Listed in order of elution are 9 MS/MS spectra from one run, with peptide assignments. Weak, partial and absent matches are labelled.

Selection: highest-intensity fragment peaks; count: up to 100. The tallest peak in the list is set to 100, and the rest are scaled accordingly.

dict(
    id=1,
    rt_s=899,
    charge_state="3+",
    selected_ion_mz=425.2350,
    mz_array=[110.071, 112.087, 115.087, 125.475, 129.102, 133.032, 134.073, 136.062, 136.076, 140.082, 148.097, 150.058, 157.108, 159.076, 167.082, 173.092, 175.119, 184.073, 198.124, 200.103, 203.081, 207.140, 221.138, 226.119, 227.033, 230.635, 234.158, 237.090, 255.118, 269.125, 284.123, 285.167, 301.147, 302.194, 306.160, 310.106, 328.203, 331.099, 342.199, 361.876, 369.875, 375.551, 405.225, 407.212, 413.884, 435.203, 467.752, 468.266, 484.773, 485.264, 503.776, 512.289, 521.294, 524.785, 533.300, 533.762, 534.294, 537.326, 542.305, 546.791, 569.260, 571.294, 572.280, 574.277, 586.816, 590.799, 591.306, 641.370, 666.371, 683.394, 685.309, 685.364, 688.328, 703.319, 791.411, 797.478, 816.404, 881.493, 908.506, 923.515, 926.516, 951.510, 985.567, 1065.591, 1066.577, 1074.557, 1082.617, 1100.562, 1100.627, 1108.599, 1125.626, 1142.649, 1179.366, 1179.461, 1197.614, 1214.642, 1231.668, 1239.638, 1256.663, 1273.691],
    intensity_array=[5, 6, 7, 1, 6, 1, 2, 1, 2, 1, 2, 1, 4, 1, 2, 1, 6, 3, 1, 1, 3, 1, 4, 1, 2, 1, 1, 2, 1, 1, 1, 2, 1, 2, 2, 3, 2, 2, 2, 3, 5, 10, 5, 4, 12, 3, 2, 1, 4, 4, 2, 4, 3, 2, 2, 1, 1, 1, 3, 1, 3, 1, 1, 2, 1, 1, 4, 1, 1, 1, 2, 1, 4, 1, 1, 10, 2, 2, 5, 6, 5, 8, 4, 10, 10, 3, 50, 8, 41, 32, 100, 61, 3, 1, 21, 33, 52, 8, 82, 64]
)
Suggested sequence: RQRLERERM (0.90)
Theoretical neutral mass: 1272.6833 Da
Fragment matches:
ion	m/z
y1	150.058
y2	306.160
y3	435.203
y4	591.306
b2	285.167
b3 2+	221.138
b5	683.394
b5 2+	342.199
b7 2+	484.773
y4-NH3	574.277
y5-NH3	703.319
y6-NH3	816.404
y8-NH3	1100.562
b4-NH3	537.326
b5-NH3	666.371
b7-NH3	951.510
prec	1273.691
imm R-NH3	112.087

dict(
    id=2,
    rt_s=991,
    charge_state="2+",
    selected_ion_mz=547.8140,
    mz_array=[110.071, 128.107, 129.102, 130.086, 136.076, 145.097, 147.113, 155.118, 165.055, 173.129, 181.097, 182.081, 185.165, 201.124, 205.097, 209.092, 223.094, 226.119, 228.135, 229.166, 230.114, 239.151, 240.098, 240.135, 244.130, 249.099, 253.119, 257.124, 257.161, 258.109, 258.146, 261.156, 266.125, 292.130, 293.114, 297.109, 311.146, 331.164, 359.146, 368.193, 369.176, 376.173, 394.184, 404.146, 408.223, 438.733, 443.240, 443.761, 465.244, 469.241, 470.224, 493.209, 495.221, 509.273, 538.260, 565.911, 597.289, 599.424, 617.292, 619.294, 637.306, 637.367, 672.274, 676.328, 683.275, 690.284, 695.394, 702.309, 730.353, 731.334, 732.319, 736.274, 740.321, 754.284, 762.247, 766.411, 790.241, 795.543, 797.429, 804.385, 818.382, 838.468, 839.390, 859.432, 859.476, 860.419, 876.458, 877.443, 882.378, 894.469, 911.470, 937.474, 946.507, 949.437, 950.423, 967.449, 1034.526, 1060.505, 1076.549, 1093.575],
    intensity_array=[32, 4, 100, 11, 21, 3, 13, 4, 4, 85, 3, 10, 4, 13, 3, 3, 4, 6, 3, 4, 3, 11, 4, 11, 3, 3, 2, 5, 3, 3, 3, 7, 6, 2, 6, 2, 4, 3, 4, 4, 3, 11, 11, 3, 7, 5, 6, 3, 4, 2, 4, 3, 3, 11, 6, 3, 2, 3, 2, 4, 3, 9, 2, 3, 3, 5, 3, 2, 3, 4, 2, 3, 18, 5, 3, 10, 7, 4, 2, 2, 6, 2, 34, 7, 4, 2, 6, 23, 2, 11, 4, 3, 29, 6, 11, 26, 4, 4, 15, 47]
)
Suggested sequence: KQKLKATDY (0.30); or other (0.70)
Fragment matches:
ion	m/z
y1	182.081
y2	297.109
y5	597.289
y7	838.468
b2	257.161
b2-H2O	239.151
b2-NH3	240.135
a2	229.166
imm Y	136.076
Likely also present: TVQEKTFNK (2+, m/z 547.80): y1 147.113, b2 201.124, y2 261.156, y3 408.223, y4 509.273, y5 637.367, y6 766.411, y7 894.469

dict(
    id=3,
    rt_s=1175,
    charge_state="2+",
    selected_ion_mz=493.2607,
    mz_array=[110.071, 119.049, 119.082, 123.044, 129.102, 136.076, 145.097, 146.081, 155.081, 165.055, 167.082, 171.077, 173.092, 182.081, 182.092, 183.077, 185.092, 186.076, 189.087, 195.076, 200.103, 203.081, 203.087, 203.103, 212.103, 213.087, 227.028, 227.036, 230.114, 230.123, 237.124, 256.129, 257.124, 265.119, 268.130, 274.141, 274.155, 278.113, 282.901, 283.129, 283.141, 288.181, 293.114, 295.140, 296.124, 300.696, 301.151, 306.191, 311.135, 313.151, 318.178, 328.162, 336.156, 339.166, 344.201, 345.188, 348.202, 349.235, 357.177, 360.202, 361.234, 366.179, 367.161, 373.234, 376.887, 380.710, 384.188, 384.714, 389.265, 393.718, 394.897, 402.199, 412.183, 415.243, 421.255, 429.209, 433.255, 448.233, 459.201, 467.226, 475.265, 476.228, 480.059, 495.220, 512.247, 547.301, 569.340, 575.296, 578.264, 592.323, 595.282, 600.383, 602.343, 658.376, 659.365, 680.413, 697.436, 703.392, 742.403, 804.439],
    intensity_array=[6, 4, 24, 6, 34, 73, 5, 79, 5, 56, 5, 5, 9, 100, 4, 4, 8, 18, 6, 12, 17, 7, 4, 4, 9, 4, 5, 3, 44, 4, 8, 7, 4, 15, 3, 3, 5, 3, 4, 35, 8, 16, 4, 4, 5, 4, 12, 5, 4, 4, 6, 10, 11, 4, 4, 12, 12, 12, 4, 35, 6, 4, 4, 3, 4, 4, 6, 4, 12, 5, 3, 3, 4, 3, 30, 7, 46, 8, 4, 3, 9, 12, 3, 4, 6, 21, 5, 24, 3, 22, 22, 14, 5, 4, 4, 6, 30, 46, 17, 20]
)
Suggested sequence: TSRMVKTY (0.90)
Theoretical neutral mass: 984.5063 Da
Fragment matches:
ion	m/z
y1	182.081
y2	283.129
b2	189.087
b3	345.188
b4	476.228
b5	575.296
b6	703.392
b7	804.439
y2-H2O	265.119
b2-H2O	171.077
b3-NH3	328.162
b4-NH3	459.201
b7-H2O 2+	393.718
a4	448.233
a5	547.301
imm Y	136.076

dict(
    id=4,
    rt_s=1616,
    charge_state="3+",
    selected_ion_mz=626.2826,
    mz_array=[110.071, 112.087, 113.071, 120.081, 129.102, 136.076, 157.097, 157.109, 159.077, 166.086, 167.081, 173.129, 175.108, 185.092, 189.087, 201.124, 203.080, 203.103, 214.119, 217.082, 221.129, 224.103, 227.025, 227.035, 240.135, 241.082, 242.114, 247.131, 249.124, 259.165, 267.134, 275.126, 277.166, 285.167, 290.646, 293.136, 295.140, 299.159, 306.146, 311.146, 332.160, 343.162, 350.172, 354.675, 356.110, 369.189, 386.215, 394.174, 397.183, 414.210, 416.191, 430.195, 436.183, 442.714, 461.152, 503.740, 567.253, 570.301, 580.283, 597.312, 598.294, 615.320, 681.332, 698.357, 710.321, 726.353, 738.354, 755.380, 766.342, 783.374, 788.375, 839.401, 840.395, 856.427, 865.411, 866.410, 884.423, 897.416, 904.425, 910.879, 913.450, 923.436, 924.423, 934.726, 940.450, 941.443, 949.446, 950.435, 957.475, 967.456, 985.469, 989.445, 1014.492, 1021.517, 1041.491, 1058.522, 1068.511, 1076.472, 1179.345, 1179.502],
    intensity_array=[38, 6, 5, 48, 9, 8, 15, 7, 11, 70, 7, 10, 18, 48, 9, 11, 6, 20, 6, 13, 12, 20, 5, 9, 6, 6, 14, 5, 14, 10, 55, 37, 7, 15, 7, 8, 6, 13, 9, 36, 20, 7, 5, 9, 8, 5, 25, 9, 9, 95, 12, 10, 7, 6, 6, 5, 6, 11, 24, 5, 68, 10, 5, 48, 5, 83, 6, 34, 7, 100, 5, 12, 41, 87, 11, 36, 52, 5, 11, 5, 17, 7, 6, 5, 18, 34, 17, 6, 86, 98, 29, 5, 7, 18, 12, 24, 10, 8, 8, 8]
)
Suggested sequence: no peptide assigned
A peptide near this m/z would explain some peaks: RQEPSQGTTTF (2+, m/z 626.30): y1 166.086, y2 267.134, b2 285.167, b3 414.210, b5 598.294, b6 726.353, b7 783.374, b8 884.423, b9 985.469

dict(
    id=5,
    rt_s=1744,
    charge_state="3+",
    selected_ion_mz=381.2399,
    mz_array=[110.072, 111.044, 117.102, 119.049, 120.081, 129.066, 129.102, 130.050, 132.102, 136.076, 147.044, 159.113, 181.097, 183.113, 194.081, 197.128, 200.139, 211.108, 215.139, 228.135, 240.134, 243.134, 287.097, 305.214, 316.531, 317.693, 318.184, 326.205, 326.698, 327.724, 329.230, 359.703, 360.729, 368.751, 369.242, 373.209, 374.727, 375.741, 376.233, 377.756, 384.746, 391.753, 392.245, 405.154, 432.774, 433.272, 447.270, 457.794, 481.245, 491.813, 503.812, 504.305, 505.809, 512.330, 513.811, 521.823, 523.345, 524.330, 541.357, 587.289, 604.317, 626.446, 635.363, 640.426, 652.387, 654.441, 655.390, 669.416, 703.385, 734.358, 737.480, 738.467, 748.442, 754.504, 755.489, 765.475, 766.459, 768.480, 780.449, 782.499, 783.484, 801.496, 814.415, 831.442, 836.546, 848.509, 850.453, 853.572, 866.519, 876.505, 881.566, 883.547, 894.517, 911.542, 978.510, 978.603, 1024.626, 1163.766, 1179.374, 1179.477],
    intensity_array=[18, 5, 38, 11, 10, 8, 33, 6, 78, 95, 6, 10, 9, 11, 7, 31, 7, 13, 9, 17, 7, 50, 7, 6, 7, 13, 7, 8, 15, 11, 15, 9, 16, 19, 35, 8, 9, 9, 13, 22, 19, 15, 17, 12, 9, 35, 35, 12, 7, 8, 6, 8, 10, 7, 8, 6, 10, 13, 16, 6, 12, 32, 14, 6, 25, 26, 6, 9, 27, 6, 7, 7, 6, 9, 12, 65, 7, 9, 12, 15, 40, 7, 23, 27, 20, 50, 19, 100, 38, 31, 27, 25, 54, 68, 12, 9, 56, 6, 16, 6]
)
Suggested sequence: unidentified

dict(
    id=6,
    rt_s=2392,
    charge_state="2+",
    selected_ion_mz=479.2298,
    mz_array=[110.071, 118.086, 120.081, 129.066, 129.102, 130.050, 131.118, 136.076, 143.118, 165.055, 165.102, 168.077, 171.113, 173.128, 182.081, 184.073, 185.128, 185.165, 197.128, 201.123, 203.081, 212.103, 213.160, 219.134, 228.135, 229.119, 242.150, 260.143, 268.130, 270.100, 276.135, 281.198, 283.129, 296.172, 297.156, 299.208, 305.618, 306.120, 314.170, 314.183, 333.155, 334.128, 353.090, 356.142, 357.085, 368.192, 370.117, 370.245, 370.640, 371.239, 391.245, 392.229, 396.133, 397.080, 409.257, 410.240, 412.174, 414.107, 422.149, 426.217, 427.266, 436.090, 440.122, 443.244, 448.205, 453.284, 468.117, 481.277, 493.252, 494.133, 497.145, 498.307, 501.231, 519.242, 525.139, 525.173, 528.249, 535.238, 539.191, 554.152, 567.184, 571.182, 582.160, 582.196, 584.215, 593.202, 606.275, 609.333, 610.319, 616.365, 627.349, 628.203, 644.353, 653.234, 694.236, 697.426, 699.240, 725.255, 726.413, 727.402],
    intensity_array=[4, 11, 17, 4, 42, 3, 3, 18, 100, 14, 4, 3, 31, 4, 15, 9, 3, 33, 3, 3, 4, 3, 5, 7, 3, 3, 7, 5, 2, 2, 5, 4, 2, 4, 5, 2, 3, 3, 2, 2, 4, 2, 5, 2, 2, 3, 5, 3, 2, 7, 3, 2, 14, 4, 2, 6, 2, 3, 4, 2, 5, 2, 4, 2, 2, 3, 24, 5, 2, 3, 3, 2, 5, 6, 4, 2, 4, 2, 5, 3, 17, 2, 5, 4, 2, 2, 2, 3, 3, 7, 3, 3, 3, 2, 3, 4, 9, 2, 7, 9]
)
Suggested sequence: none found

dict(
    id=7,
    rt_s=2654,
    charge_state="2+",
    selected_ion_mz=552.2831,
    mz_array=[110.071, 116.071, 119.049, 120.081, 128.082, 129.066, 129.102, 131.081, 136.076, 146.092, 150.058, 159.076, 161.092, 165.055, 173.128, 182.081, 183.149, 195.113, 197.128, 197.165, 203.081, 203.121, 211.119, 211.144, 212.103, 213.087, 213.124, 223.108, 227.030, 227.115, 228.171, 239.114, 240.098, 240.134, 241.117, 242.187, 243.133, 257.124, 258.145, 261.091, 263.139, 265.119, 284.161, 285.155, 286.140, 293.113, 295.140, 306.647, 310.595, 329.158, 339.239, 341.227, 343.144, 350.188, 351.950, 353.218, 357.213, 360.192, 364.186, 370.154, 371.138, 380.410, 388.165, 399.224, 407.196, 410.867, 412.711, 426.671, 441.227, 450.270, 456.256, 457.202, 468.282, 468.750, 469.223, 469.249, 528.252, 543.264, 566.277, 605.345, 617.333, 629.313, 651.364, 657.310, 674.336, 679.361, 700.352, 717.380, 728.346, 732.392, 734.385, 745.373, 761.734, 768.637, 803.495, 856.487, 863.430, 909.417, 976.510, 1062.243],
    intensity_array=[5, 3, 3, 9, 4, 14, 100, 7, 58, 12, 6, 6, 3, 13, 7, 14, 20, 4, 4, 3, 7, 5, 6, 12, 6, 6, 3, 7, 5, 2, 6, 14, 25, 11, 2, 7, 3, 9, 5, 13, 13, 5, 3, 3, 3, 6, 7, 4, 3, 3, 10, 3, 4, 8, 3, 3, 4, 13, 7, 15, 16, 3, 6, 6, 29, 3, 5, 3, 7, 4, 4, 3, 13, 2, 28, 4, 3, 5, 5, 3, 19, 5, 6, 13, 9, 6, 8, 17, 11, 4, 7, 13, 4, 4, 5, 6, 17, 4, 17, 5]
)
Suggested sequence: QQMVPIKEM (0.85); or other (0.15)
Theoretical neutral mass: 1102.5515 Da
Fragment matches:
ion	m/z
y1	150.058
y3	407.196
y5	617.333
b2	257.124
b3	388.165
y2-H2O	261.091
y6-NH3 2+	350.188
b2-H2O	239.114
b2-NH3	240.098
b3-H2O	370.154
b3-NH3	371.138
b4-H2O	469.223
b5-H2O	566.277
b6-H2O	679.361
b8-H2O 2+	468.750
b8-NH3 2+	469.249
int(PIK)	339.239
int(PIKE)	468.282
Likely also present: KLEELSRVM (2+, m/z 552.81): b2 242.187, y5 605.345, y6 734.385, b7 856.487, y7 863.430, y8 976.510

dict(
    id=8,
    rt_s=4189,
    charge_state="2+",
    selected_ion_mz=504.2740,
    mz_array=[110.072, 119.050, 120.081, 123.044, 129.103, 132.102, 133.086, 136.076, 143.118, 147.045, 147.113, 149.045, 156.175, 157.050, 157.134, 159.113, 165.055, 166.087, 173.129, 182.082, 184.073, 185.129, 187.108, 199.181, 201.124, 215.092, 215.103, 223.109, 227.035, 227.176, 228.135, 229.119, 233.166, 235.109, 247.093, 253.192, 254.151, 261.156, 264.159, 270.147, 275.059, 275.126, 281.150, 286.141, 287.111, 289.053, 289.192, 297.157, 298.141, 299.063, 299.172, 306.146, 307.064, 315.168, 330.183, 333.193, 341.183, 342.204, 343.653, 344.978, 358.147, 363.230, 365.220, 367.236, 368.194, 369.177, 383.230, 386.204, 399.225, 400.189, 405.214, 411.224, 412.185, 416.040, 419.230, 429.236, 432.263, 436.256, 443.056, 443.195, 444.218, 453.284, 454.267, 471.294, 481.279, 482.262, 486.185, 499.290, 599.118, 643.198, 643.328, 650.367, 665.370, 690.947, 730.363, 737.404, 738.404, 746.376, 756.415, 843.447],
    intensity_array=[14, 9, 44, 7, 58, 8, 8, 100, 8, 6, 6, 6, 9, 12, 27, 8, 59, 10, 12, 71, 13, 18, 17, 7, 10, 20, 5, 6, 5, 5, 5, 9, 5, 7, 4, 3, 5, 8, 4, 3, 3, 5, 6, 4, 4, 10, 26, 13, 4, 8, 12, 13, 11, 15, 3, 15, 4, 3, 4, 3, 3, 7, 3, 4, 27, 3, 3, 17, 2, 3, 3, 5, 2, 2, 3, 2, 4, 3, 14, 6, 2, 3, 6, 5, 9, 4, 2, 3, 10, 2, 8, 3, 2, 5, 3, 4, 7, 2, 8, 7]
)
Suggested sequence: ALNSIIDVY (0.95)
Theoretical neutral mass: 1006.5335 Da
Fragment matches:
ion	m/z
y1	182.082
y2	281.150
b2	185.129
b3	299.172
b4	386.204
b5	499.290
b4-H2O	368.194
b4-NH3	369.177
b5-H2O	481.279
b5-NH3	482.262
a2	157.134
a5	471.294
int(LNS-H2O)	297.157
int(LNS)	315.168
int(IID)	342.204
int(SIID)	429.236
imm Y	136.076

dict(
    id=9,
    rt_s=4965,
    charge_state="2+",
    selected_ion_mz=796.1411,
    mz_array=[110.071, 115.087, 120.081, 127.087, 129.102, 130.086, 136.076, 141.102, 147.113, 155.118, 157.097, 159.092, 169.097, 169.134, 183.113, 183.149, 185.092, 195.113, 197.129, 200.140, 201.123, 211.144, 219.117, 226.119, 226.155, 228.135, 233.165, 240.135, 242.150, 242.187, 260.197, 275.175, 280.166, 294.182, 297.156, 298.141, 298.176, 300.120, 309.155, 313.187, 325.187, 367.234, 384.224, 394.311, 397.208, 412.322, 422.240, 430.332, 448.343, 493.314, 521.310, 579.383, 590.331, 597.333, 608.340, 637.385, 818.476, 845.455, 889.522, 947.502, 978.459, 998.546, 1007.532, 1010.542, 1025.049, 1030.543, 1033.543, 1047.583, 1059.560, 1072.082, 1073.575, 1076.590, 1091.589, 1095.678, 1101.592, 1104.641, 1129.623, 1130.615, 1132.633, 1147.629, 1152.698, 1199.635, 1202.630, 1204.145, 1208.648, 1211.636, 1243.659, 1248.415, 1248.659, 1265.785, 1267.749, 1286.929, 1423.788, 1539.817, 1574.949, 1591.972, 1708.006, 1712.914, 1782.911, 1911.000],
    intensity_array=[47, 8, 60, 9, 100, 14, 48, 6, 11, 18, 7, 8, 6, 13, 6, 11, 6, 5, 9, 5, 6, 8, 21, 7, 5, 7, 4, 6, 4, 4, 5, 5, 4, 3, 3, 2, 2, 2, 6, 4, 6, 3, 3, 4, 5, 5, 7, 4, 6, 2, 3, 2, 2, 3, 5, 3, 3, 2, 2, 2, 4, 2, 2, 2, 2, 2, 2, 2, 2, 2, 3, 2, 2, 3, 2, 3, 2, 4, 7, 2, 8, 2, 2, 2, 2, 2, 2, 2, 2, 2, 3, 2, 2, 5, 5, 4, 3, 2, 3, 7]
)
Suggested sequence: no confident match

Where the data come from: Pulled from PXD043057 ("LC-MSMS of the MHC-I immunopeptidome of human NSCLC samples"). Sample from Homo sapiens. Sample details: material: lung tumor tissue; clinical group: non-small cell lung carcinoma; extract: MHC class I immunoprecipitation (W6/32), eluted peptides. Prep note: protease digestion skipped. The measurements were made on orbitrap.